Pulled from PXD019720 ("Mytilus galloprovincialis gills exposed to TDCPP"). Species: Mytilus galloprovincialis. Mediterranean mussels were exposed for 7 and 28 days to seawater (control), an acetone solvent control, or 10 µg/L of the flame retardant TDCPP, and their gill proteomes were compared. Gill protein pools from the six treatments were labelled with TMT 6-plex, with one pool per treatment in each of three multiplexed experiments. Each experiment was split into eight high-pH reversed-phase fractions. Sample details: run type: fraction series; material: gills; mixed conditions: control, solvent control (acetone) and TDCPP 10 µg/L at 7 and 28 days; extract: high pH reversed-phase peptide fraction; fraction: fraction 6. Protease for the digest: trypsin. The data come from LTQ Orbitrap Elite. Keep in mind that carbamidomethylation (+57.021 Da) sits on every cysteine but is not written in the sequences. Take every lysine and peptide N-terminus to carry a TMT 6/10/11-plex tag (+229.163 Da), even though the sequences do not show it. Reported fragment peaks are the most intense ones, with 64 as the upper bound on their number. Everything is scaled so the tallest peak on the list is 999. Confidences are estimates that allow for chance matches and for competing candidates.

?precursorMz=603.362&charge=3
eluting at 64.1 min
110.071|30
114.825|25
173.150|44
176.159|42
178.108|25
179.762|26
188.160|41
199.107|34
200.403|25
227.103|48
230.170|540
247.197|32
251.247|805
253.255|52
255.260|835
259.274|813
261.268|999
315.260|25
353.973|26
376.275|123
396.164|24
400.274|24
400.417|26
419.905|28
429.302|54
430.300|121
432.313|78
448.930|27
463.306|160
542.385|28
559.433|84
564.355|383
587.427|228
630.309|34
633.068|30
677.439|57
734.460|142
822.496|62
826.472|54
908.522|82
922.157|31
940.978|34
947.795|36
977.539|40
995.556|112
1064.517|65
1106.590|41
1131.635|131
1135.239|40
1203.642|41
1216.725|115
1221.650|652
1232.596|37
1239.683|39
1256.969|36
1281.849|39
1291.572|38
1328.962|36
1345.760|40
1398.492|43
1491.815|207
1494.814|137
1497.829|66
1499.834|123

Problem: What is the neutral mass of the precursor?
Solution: 1807.064 Da, found by subtracting 1.00728 from the m/z and multiplying the difference by 3.

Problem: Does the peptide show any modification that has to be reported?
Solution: The answer is no.

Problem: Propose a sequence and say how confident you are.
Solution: KPESSSGLTSK, probability 99%

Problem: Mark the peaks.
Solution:
230.17,tag ion
376.28,y1
463.31,y2
559.43,a1
564.36,y3
587.43,b1
677.44,y4
734.46,y5
908.52,y7
977.54,y8-H2O
995.56,y8
1106.59,y9-H2O
1131.64,b7
1203.64,y10-H2O
1221.65,y10
1345.76,b9